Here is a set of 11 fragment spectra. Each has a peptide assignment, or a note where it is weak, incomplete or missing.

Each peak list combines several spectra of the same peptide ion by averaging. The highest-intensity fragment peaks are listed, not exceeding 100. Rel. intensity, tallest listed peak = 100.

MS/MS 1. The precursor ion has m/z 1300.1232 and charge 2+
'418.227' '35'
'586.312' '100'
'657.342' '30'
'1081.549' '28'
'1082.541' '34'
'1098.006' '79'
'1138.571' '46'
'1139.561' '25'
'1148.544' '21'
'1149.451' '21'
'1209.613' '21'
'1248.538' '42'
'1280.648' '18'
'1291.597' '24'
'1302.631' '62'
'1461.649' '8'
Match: FASVPC(+57.02)GGGGGMAVAAAGPAAGGAAPAAEAK
Match probability: 90%
Competing matches: none
Assigned peaks:
418.227 → y4+
586.312 → y6+
657.342 → y7+
1081.549 → y13+
1082.541 → y13+ isotope
1098.006 → y27++
1138.571 → y14+
1139.561 → y14+ isotope
1149.451 → b13+
1209.613 → y15+
1248.538 → b14+
1280.648 → y16+
1291.597 → precursor-NH3++
1461.649 → b17+

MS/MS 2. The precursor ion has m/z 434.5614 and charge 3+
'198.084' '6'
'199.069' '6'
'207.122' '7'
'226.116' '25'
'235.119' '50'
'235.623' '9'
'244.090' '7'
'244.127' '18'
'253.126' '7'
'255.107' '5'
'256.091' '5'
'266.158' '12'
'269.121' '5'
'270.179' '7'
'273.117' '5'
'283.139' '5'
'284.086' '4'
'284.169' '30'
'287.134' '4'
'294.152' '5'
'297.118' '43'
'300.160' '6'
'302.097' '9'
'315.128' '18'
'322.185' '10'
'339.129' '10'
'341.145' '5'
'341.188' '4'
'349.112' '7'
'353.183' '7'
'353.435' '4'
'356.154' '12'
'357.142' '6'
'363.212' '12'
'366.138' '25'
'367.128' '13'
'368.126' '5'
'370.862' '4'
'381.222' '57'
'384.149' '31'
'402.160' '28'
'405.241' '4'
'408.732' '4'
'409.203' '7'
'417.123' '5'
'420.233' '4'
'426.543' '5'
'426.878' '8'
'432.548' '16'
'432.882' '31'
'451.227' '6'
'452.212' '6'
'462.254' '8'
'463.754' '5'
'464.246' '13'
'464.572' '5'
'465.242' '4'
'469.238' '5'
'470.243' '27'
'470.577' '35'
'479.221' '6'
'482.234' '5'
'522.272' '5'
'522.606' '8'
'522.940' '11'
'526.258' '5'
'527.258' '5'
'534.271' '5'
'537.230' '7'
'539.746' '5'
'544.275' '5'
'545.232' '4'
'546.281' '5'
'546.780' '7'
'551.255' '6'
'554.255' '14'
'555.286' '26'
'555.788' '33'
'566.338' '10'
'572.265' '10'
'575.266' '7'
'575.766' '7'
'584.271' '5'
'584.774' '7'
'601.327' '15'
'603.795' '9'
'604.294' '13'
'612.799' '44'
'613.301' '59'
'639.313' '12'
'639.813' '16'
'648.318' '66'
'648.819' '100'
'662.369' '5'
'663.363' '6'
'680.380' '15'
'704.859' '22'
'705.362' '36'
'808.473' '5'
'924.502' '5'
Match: EDLQSKPESIR
Match probability: 60%
Competing matches: none
Assigned peaks:
244.127 → y4-NH3++
408.732 → y7++
463.754 → y8-H2O++
464.246 → y8-NH3++
555.286 → b10-H2O++
555.788 → b10-NH3++
601.327 → y5+

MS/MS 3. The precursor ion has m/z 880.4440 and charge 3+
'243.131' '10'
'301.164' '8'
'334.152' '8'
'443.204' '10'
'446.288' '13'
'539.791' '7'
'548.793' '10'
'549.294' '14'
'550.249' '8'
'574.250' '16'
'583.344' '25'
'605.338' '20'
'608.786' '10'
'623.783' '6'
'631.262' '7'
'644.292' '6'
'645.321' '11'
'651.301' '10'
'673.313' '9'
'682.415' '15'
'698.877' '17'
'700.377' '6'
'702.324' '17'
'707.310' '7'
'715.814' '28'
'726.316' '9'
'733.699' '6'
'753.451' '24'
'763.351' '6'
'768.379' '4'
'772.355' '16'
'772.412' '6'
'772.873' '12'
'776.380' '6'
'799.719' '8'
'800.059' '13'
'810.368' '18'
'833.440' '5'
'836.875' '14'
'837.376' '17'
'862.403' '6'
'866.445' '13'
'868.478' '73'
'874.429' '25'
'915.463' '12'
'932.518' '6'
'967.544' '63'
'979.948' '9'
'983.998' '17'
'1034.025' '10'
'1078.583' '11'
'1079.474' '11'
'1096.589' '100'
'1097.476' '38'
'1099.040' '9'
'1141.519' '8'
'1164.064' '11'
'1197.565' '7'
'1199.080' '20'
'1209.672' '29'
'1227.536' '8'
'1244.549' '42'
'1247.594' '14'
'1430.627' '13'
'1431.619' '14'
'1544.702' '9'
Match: EIAEMVHSEAFWIEVDAVHSLVK
Match probability: 98%
Competing matches: none
Assigned peaks:
243.131 → b2+
334.152 → internal FW
443.204 → b4+
446.288 → y4+
539.791 → y10-H2O++
548.793 → y10++
574.250 → b5+
583.344 → y5+
605.338 → y11++
645.321 → a6+
673.313 → b6+
682.415 → y6+
715.814 → b12++
753.451 → y7+
763.351 → b13-H2O++
772.355 → b13++
799.719 → y21+++
800.059 → y21+++ isotope
810.368 → b7+
836.875 → b14++
837.376 → b14++ isotope
868.478 → y8+
874.429 → precursor-H2O+++
915.463 → y16++
967.544 → y9+
983.998 → y17++
1078.583 → y10-H2O+
1079.474 → b10-H2O+
1096.589 → y10+
1097.476 → b10+
1099.040 → y19++
1197.565 → b21++
1199.080 → y21++
1209.672 → y11+
1244.549 → b11+
1430.627 → b12+
1431.619 → b12+ isotope

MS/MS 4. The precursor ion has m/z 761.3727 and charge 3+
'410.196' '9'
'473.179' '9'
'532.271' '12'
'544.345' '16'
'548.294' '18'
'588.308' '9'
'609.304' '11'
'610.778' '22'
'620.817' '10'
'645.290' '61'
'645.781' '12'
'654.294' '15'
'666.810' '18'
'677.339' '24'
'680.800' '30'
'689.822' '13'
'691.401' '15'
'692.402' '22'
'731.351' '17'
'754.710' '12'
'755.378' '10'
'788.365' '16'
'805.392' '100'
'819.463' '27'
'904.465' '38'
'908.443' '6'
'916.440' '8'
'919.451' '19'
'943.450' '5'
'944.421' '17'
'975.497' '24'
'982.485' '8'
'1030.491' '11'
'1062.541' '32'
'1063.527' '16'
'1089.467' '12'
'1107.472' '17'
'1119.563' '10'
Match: EEDVKDDLYLSAVQEAVSSGK
Match probability: 90%
Competing matches: none
Assigned peaks:
473.179 → b4+
548.294 → y6+
588.308 → y12++
610.778 → b10++
645.290 → b11-H2O++
645.781 → b11-NH3++
654.294 → b11++
677.339 → y7+
680.800 → b12-H2O++
689.822 → b12++
788.365 → y8-NH3+
805.392 → y8+
904.465 → y9+
944.421 → b8+
975.497 → y10+
1062.541 → y11+
1063.527 → y11+ isotope
1089.467 → b9-H2O+
1107.472 → b9+

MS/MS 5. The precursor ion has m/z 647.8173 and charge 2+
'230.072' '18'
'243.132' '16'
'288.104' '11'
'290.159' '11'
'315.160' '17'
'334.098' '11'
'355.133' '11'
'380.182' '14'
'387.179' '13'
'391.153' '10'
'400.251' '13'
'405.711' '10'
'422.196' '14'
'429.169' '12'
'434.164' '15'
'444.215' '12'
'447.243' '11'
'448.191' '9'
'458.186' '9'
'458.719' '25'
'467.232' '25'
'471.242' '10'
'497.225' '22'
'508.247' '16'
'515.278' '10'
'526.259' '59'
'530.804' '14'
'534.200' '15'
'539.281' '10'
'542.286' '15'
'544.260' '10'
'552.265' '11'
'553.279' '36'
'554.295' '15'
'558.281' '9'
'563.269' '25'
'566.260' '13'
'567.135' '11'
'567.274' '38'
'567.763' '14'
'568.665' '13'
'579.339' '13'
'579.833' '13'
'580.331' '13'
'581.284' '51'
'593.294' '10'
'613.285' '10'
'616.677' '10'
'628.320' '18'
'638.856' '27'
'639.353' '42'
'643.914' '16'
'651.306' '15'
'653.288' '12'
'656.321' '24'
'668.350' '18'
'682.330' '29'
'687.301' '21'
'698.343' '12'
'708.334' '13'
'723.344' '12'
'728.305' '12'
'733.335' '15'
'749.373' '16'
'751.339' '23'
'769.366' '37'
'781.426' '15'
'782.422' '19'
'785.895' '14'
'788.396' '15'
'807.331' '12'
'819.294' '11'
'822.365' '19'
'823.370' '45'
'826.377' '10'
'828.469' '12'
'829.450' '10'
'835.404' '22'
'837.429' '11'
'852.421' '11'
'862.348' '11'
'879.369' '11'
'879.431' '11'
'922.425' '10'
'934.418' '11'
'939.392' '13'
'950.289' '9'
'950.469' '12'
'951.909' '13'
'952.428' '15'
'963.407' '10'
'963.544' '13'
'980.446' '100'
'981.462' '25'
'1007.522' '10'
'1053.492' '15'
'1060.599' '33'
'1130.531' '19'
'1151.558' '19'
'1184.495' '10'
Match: GSPPELTSPNPAQ
Match probability: 90%
Competing matches: none
Assigned peaks:
315.160 → y3+
380.182 → internal PNPA
526.259 → y5+
563.269 → b6-H2O+
581.284 → b6+
613.285 → y6+
682.330 → b7+
751.339 → b8-H2O+
769.366 → b8+
963.407 → b10-NH3+
980.446 → b10+
981.462 → b10+ isotope
1053.492 → y10+
1130.531 → b12-H2O+

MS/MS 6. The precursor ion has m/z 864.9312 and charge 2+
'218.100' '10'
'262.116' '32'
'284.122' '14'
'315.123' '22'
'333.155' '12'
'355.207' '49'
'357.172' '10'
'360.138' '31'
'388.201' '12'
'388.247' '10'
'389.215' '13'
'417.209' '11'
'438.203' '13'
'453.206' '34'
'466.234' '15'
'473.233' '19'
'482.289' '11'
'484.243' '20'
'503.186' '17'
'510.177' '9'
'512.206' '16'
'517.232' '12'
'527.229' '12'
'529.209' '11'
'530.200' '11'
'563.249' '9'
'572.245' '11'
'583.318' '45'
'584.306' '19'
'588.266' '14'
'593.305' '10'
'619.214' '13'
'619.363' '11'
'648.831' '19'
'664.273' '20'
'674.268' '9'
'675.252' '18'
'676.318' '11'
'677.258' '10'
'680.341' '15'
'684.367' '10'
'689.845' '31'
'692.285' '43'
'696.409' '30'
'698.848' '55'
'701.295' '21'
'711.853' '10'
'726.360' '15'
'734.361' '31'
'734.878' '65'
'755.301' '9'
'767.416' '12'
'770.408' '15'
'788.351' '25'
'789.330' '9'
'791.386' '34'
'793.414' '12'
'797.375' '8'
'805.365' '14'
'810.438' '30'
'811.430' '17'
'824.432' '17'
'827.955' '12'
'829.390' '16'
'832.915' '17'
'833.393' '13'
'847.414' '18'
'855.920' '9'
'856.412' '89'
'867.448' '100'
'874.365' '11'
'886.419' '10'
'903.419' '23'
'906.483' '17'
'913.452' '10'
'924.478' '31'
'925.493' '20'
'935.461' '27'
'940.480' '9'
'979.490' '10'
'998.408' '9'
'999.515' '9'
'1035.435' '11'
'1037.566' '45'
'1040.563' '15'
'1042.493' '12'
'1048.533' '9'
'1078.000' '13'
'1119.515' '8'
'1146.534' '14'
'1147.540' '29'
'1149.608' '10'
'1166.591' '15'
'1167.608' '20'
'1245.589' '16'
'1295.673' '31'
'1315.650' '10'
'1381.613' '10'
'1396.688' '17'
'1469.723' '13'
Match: FNATEELNNIVEHAK
Match probability: 99%
Competing matches: none
Assigned peaks:
262.116 → b2+
333.155 → b3+
355.207 → y3+
357.172 → internal ELN
360.138 → internal TEE
466.234 → y4-H2O+
484.243 → y4+
563.249 → b5+
583.318 → y5+
674.268 → b6-H2O+
675.252 → b6-NH3+
689.845 → y12-H2O++
692.285 → b6+
696.409 → y6+
698.848 → y12++
734.361 → y13++
788.351 → b7-NH3+
791.386 → y14++
793.414 → y7-NH3+
805.365 → b7+
810.438 → y7+
811.430 → y7+ isotope
855.920 → precursor-H2O++
856.412 → precursor-NH3++
906.483 → y8-H2O+
924.478 → y8+
925.493 → y8+ isotope
1037.566 → y9+
1146.534 → b10+
1149.608 → y10-NH3+
1166.591 → y10+
1167.608 → y10+ isotope
1245.589 → b11+
1295.673 → y11+
1396.688 → y12+

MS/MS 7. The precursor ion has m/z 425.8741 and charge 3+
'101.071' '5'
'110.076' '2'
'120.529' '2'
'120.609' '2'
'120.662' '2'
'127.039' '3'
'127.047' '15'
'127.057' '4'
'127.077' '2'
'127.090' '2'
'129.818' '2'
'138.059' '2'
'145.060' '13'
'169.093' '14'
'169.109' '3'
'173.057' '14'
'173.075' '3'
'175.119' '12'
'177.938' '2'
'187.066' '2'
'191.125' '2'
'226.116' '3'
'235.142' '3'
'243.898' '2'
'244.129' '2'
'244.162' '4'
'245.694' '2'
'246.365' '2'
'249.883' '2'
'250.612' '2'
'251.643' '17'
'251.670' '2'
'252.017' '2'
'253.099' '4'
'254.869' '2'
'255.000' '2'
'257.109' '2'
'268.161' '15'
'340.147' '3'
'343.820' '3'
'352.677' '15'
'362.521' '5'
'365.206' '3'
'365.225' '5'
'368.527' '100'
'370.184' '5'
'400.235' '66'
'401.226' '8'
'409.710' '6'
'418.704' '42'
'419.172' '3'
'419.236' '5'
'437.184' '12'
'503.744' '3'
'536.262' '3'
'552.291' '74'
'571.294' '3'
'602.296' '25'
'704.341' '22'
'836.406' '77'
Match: GDPAVPHSDPQR
Match probability: 99%
Competing matches: none
Assigned peaks:
101.071 → immonium Q
145.060 → a2+
173.057 → b2+
175.119 → y1+
226.116 → internal PQ
365.225 → internal PAVP
368.527 → y10+++
370.184 → y6++
400.235 → y3+
409.710 → y7-H2O++
418.704 → y7++
437.184 → internal PHSD
503.744 → y9++
552.291 → y10++
602.296 → y5+
836.406 → y7+

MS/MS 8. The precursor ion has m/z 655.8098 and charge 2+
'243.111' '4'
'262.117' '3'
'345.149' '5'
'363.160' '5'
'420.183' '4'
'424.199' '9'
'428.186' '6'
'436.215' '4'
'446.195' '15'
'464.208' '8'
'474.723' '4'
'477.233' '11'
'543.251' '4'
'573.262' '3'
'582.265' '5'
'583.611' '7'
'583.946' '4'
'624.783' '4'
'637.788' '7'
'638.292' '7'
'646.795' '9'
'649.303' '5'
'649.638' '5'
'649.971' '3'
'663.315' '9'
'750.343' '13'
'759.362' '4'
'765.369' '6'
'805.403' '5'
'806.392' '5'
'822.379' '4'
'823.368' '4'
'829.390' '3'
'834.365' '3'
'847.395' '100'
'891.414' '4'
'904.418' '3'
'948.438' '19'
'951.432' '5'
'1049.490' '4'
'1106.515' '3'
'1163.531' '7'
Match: FGGTTPSWSSAGR
Match probability: 99%
Competing matches: none
Assigned peaks:
262.117 → b3+
345.149 → b4-H2O+
363.160 → b4+
424.199 → y8++
436.215 → a5+
446.195 → b5-H2O+
464.208 → b5+
474.723 → y9++
477.233 → y5+
543.251 → b6-H2O+
573.262 → y12-H2O++
582.265 → y12++
646.795 → precursor-H2O++
663.315 → y6+
750.343 → y7+
829.390 → y8-H2O+
834.365 → b8+
847.395 → y8+
948.438 → y9+
1049.490 → y10+
1106.515 → y11+
1163.531 → y12+

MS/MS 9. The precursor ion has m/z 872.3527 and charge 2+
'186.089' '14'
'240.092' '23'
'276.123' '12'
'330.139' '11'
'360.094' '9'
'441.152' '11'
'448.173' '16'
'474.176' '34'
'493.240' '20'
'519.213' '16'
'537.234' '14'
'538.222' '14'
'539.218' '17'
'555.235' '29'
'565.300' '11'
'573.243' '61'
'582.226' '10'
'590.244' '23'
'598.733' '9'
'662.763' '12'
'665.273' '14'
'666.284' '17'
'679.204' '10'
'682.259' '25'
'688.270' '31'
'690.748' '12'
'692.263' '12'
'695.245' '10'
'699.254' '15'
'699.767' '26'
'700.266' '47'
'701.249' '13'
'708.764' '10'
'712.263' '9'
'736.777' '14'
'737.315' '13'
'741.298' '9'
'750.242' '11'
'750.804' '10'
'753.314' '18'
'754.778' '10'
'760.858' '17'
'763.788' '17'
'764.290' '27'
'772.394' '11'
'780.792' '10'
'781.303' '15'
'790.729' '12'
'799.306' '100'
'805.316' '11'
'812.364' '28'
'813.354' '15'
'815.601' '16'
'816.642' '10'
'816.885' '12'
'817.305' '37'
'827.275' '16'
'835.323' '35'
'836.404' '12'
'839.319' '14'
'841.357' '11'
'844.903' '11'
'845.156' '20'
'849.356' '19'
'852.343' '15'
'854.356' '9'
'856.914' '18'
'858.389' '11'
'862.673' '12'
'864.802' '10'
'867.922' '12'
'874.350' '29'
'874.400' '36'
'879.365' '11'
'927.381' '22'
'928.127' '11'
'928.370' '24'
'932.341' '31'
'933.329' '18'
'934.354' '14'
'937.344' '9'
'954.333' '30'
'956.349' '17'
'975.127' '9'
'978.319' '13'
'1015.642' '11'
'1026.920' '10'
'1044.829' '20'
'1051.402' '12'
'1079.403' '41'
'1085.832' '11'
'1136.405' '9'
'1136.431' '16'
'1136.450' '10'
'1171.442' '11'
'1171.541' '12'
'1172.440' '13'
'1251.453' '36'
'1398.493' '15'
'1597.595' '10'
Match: EQESVDEDFGDFQAAG
Match probability: 99%
Competing matches: none
Assigned peaks:
240.092 → b2-H2O+
360.094 → internal DED
448.173 → internal GDFQ
474.176 → b4+
493.240 → y5+
555.235 → b5-H2O+
573.243 → b5+
590.244 → y6-H2O+
665.273 → y7+
688.270 → b6+
799.306 → b7-H2O+
812.364 → y8+
813.354 → y8+ isotope
817.305 → b7+
927.381 → y9+
928.370 → y9+ isotope
932.341 → b8+
933.329 → b8+ isotope
1051.402 → a9+
1079.403 → b9+
1136.431 → b10+
1171.442 → y11+
1172.440 → y11+ isotope
1251.453 → b11+
1398.493 → b12+
1597.595 → b14+

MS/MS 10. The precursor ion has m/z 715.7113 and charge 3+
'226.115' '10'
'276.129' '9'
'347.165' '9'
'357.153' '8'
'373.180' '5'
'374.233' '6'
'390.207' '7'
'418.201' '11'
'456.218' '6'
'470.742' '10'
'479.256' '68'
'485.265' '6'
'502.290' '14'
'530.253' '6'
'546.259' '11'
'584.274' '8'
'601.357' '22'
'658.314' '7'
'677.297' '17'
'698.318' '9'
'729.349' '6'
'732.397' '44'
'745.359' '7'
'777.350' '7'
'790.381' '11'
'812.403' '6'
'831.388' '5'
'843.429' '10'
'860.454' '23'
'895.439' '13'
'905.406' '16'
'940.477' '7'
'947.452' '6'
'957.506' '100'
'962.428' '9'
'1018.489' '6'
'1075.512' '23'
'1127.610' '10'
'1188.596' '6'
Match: GAFAAQMIDLGLPQMVQNLK
Match probability: 99%
Competing matches: none
Assigned peaks:
226.115 → internal PQ
276.129 → b3+
347.165 → b4+
357.153 → internal PQM
373.180 → internal QMI
374.233 → y3+
390.207 → a5+
418.201 → b5+
456.218 → internal PQMV
470.742 → y8-NH3++
479.256 → y8++
485.265 → y4-NH3+
502.290 → y4+
546.259 → b6+
584.274 → internal PQMVQ
601.357 → y5+
677.297 → b7+
698.318 → internal PQMVQN
732.397 → y6+
790.381 → b8+
843.429 → y7-NH3+
860.454 → y7+
905.406 → b9+
940.477 → y8-NH3+
957.506 → y8+
1018.489 → b10+
1075.512 → b11+
1127.610 → y10+
1188.596 → b12+

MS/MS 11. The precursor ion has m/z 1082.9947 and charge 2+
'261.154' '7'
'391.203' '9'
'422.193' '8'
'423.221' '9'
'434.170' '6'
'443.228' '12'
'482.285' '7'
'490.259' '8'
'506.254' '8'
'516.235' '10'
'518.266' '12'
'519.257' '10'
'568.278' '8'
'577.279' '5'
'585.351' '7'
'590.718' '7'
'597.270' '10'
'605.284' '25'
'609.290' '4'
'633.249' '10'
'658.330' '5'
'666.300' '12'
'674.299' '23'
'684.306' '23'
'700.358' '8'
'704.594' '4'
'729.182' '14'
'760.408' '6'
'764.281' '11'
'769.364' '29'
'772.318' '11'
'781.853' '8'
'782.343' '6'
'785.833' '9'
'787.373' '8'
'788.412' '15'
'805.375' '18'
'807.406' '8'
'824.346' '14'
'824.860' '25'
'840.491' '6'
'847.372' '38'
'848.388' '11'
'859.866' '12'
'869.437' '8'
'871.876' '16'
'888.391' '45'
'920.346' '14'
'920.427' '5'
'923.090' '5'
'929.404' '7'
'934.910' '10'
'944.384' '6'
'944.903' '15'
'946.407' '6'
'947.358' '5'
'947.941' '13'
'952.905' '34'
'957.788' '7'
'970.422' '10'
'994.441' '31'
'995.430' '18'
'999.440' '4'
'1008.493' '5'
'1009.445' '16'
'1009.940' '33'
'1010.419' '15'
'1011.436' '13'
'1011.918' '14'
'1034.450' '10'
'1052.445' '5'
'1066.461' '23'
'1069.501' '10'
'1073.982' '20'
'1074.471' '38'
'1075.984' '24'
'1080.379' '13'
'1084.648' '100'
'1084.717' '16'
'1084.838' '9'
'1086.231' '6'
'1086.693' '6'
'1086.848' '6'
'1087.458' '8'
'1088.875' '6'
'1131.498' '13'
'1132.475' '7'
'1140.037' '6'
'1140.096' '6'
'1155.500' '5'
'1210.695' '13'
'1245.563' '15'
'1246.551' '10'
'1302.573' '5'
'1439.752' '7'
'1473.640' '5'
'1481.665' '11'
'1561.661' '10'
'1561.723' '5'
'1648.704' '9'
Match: FLEGASSIDNHFYSSSFEK
Match probability: 99%
Competing matches: none
Protein's organism: Zea mays
Assigned peaks:
261.154 → b2+
423.221 → y3+
490.259 → a5+
518.266 → b5+
577.279 → b11-H2O++
597.270 → y5+
605.284 → b6+
666.300 → y6-H2O+
674.299 → b7-H2O+
684.306 → y6+
772.318 → y13-NH3++
787.373 → b8-H2O+
805.375 → b8+
824.346 → y14++
824.860 → y14++ isotope
847.372 → y7+
848.388 → y7+ isotope
859.866 → y15++
871.876 → b16++
888.391 → y16++
920.427 → b9+
944.384 → y17-NH3++
952.905 → y17++
994.441 → y8+
995.430 → y8+ isotope
1009.445 → y18++
1009.940 → b18++
1034.450 → b10+
1073.982 → precursor-H2O++
1074.471 → precursor-NH3++
1131.498 → y9+
1245.563 → y10+
1246.551 → y10+ isotope
1473.640 → y12+
1481.665 → b13+

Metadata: Derived from Zea mays. Fragmentation used: CID.